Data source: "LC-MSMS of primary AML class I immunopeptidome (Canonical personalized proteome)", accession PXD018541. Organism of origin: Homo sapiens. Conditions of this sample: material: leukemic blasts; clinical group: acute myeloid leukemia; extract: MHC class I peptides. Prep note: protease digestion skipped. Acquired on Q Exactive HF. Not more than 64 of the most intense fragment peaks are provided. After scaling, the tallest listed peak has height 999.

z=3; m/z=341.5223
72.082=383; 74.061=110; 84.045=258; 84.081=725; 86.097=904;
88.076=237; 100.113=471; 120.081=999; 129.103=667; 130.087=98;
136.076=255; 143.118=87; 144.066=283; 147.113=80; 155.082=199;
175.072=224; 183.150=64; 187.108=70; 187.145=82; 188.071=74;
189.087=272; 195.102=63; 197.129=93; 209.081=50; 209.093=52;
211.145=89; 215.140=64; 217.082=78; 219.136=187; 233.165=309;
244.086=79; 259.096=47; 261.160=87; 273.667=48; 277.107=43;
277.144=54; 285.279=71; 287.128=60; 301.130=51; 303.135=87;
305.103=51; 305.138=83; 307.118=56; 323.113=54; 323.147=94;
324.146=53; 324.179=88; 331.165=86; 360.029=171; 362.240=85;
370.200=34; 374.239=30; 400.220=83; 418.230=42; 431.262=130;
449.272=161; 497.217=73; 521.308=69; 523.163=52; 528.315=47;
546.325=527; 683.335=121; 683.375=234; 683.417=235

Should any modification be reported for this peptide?
No, there is none to report.

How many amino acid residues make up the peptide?
Peptide length = 9 residues.

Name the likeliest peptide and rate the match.
DTLFPSSKK
Match probability: 99%

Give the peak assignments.
mz,ion
74.061,y1^2
84.081,imm K-NH3
86.097,imm L/I
120.081,imm F
129.103,y1-H2O
130.087,y1-NH3
147.113,y1
189.087,a2
217.082,b2
273.667,y5^2
362.240,y3
400.220,internal-PSSK
431.262,y4-H2O
449.272,y4
528.315,y5-H2O
546.325,y5